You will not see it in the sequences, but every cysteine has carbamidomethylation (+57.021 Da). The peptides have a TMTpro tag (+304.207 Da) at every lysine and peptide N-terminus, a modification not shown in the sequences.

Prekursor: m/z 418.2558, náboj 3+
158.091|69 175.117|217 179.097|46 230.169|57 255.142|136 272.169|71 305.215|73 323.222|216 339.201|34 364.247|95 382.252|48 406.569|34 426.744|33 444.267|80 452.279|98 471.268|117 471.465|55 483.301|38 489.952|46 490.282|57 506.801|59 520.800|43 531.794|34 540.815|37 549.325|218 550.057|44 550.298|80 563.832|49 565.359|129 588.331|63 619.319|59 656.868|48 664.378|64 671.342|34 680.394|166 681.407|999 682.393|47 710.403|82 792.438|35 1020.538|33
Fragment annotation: y1 +R 175.117 | b4²⁺ 426.744 | y1-NH3 158.091 | cleaved tag 305.215
Best hit: RVYEILR
P(correct): 0.60
Measured neutral mass: 1251.746 Da

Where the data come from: The study covers Homo sapiens and Bos taurus. Conditions of this sample: strain: Expi293; material: cell line tryptic peptides; treatment: Tris quench. The protein sample was treated with trypsin for digestion. Instrument = Orbitrap Ascend; fragmentation = HCD.